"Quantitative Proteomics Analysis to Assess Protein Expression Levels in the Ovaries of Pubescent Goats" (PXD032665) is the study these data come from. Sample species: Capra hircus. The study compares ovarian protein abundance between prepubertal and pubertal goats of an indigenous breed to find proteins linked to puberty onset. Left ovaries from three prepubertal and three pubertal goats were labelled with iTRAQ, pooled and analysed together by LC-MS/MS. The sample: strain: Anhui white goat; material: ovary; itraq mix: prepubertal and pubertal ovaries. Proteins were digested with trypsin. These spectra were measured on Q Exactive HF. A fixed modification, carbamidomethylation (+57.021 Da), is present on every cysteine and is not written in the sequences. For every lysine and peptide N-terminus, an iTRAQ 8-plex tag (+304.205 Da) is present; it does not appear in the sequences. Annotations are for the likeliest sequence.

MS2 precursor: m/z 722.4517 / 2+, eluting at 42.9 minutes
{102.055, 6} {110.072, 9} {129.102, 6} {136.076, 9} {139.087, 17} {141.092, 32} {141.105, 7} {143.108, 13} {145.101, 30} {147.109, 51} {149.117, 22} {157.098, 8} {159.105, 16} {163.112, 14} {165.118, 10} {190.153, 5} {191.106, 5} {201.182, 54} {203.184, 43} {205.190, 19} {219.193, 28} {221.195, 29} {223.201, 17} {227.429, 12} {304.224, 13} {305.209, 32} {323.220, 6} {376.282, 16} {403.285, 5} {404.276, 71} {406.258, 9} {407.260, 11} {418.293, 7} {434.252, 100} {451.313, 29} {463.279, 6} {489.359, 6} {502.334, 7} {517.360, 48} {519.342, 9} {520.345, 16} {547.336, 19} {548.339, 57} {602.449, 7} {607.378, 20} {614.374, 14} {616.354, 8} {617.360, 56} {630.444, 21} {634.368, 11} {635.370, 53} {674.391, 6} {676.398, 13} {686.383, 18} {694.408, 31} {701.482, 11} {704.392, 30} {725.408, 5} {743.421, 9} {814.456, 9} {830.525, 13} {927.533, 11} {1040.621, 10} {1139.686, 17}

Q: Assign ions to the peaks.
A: 404.28 = b1; 517.36 = b2; 305.21 = whole tag; 451.31 = y1; 630.44 = b3; 376.28 = a1; 614.37 = y2; 830.53 = b5; 927.53 = y5; 701.48 = b4; 1040.62 = y6; 136.08 = imm(Y); 743.42 = y3; 814.46 = y4; 602.45 = a3; 489.36 = a2; 102.06 = imm(E); 725.41 = y3-H2O

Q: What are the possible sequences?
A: VLLAEYK
Confidence: 0.99
Runners-up: none